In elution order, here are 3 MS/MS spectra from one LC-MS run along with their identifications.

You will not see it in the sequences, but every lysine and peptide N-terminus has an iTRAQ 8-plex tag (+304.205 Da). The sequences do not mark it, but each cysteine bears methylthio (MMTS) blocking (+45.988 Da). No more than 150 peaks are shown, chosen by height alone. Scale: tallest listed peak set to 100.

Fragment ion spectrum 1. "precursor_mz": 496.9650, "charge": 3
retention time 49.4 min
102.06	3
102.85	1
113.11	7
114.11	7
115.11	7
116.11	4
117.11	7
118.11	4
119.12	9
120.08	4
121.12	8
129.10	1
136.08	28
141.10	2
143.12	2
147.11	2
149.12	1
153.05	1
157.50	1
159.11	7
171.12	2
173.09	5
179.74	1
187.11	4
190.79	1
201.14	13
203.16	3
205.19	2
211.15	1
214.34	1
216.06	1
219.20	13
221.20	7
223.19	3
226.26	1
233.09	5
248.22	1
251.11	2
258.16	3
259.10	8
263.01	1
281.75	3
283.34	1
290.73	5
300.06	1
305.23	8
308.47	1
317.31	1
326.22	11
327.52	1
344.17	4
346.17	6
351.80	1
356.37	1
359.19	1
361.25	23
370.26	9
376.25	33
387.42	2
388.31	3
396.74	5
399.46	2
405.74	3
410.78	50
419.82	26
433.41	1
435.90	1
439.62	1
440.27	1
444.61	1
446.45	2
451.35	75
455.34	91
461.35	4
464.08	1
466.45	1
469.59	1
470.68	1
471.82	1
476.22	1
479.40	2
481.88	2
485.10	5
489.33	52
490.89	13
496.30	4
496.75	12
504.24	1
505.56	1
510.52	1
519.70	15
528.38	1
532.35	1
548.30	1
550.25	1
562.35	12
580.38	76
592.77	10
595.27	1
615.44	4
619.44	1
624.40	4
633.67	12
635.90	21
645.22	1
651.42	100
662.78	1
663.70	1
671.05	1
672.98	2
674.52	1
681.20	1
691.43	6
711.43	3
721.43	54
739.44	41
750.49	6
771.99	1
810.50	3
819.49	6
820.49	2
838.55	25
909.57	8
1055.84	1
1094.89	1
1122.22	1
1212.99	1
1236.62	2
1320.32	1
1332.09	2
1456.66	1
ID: ALYSVAEK - strong, 90%
Precursor error: -5.2 ppm
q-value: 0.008
Observed mass: 1487.873 Da
Order taken from the database: Y3-S4
Peak annotations: 136.08 Imm-Y, 290.73 y2²⁺, 326.22 y3²⁺, 361.25 b4-H2O²⁺, 370.26 b4²⁺, 376.25 b1, 451.35 y1, 455.34 b6²⁺, 461.35 a2, 489.33 b2, 490.89 precursor-H2O³⁺, 519.70 b7²⁺, 562.35 y2-H2O, 580.38 y2, 624.40 a3, 651.42 y3, 721.43 b4-H2O, 739.44 b4, 750.49 y4, 819.49 y5-H2O, 838.55 b5, 909.57 b6

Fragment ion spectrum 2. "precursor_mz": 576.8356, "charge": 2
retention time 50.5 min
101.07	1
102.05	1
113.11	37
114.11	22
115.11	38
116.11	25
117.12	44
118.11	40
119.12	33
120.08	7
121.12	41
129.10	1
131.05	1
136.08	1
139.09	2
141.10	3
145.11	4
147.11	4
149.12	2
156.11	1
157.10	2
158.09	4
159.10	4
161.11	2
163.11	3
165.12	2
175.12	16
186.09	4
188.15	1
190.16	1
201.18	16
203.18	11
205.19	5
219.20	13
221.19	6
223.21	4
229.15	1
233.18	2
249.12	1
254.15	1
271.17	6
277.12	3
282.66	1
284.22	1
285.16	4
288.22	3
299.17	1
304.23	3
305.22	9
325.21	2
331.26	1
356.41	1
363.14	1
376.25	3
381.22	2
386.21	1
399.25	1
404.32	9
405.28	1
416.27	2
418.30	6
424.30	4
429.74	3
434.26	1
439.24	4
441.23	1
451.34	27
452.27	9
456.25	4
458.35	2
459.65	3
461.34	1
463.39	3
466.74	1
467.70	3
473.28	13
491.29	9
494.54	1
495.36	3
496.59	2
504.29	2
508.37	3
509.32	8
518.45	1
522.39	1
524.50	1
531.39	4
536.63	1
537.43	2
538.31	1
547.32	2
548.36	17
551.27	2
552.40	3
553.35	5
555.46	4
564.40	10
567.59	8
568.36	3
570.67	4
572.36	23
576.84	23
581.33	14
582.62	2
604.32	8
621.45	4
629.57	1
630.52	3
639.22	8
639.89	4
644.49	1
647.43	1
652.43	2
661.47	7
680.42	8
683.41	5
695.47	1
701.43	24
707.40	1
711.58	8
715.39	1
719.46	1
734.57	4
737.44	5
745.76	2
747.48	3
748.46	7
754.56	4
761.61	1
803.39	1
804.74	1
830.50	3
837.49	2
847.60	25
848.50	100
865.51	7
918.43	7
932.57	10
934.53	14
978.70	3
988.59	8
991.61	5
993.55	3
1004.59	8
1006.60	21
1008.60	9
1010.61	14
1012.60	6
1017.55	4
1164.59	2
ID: FEVGQLR - strong, 85%
Precursor error: -3.4 ppm
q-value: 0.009
Observed mass: 1151.657 Da
Order taken from the database: none
Peak annotations: 157.10 y1-H2O, 158.09 y1-NH3, 175.12 y1, 271.17 y2-NH3, 288.22 y2, 424.30 a1, 452.27 b1, 456.25 y4-NH3, 473.28 y4, 553.35 a2, 572.36 y5, 581.33 b2, 680.42 b3, 683.41 y6-H2O, 701.43 y6, 737.44 b4, 837.49 a5, 848.50 b5-NH3, 865.51 b5, 978.70 b6

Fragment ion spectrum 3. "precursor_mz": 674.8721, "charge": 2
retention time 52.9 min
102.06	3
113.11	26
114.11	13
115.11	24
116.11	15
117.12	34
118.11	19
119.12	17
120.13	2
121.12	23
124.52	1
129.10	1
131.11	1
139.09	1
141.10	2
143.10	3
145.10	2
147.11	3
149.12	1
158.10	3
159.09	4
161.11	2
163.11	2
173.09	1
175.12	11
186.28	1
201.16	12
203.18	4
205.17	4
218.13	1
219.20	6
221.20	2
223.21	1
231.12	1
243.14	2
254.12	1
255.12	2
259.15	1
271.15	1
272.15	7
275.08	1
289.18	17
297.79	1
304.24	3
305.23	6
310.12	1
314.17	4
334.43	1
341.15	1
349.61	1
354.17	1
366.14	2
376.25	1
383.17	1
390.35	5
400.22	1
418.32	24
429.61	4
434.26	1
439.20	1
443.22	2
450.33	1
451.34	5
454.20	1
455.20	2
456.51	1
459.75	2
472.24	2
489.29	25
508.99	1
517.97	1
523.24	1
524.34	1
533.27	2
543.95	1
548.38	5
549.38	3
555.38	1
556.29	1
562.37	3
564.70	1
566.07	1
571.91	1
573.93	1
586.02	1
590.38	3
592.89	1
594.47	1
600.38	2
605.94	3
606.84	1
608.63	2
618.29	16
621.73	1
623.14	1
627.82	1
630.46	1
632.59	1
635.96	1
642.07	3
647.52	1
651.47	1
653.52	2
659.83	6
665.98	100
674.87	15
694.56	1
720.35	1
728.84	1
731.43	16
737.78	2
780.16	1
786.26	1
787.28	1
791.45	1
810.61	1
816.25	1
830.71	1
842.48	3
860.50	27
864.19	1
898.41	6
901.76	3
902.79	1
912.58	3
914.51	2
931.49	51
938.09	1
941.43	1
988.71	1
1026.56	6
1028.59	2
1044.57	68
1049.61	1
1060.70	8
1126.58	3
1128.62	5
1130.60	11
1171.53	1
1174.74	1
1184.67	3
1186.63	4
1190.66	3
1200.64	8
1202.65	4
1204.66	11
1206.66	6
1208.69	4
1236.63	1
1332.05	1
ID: LAELEAENR - strong, 95%
Precursor error: -0.3 ppm
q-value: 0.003
Observed mass: 1347.730 Da
Order taken from the database: A2-E7
Peak annotations: 158.10 y1-NH3, 175.12 y1, 272.15 y2-NH3, 289.18 y2, 390.35 a1, 418.32 b1 or y3, 489.29 y4 or b2, 590.38 a3, 618.29 y5 or b3, 665.98 precursor-H2O²⁺, 731.43 b4 or y6, 860.50 b5 or y7, 931.49 y8, 1060.70 b7

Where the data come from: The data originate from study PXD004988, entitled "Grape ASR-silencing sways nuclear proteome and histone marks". The sample was prepared from Vitis vinifera. The study examines how RNAi knockdown of the grape ASR gene VvMSA affects the nuclear proteome of embryogenic cells. Nuclear proteins from wild-type and VvMSA-RNAi cells, four biological replicates each, were split into three sequential extraction fractions. Each fraction set was compared by iTRAQ 8-plex after SCX peptide fractionation. Experimental condition: strain: 41B embryogenic cell line; material: nuclei of embryogenic suspension cells; medium: half-strength MS medium with glycerol, maltose and naphthoxyacetic acid; extract: NaCl fraction (nucleosolic proteins); itraq mix: wild type (4 channels) and VvMSA-RNAi (4 channels). The sample was digested using trypsin. Data were collected on LTQ Orbitrap Velos. Fragment tolerance: 0.5 m/z.